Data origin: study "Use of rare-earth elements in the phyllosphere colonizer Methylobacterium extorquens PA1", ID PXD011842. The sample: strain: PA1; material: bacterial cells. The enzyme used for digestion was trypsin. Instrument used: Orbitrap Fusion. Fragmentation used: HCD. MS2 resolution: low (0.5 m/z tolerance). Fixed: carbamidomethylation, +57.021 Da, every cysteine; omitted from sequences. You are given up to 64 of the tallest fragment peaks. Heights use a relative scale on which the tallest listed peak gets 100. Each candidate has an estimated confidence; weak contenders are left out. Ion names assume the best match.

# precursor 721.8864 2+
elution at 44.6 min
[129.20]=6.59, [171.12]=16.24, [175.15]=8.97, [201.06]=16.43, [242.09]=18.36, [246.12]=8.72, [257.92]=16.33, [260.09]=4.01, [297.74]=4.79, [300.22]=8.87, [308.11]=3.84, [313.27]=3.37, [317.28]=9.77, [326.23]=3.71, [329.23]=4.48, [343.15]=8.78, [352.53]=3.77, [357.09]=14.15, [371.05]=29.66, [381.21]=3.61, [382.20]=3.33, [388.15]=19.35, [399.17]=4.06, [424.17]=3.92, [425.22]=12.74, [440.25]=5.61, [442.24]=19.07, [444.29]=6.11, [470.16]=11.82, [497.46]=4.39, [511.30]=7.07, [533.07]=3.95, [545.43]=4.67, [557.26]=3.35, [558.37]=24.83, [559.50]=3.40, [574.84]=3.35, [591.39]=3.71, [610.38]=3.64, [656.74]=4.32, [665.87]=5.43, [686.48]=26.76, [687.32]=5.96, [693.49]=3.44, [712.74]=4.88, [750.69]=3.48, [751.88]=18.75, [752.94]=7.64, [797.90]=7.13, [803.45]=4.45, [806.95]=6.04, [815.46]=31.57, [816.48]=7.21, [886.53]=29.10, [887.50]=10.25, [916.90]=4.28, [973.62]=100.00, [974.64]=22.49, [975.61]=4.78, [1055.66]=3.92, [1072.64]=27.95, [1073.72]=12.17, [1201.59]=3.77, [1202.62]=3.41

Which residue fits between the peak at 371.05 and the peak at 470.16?
Taking the difference yields 99.11, in agreement with valine (V), residue mass 99.07.

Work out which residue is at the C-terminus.
R (arginine).

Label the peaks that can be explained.
171.12,b2
175.15,y1
242.09,b3
246.12,y2
300.22,y3-NH3
317.28,y3
343.15,a4
371.05,b4
388.15,y4
442.24,a5
470.16,b5
557.26,b6
558.37,y6
559.50,y6 13C
610.38,b7-H2O
686.48,y7
687.32,y7 13C
815.46,y8
816.48,y8 13C
886.53,y9
887.50,y9 13C
973.62,y10
974.64,y10 13C
1072.64,y11
1073.72,y11 13C
1201.59,y12
1202.62,y12 13C

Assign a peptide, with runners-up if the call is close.
LGAEVSAEQGIAAAR (prob. 0.99)

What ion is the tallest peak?
The peak at m/z 973.62 is the ion y10, which here means the last 10 residues (SAEQGIAAAR), charge 1+.